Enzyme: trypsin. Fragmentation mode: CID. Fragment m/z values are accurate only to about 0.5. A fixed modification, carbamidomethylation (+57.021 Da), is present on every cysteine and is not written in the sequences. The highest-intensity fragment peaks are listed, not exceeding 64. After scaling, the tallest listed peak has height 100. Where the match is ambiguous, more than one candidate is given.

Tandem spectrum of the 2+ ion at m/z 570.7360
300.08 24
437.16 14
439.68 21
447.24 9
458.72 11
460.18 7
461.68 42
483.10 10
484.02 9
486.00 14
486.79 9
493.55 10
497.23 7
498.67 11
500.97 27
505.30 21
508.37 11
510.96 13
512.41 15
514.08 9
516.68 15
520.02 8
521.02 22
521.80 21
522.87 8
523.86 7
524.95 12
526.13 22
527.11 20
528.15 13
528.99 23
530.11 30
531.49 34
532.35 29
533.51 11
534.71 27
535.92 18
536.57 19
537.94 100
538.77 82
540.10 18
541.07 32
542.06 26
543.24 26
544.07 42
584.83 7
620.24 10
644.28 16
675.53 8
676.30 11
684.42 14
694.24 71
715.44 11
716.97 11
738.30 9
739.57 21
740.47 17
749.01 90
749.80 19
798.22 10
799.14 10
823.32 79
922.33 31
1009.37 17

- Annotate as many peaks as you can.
  - 437.16: y3 +M(+15.99)DR
- 694.24: y5 +EQ
- 823.32: y6 +E
- 922.33: y7 +V
- 461.68: y7²⁺
- 1009.37: y8 +S
- 505.30: y8²⁺
- 447.24: b4
- 300.08: b3-H2O

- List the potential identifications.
  MSVEEQM(+15.99)DR (confidence 99%)

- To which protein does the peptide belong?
  Pleckstrin homology domain-containing family A member 6 (Plekha6, Q7TQG1, Mus musculus), residues 944 to 952; number of other genes with the same peptide: 1.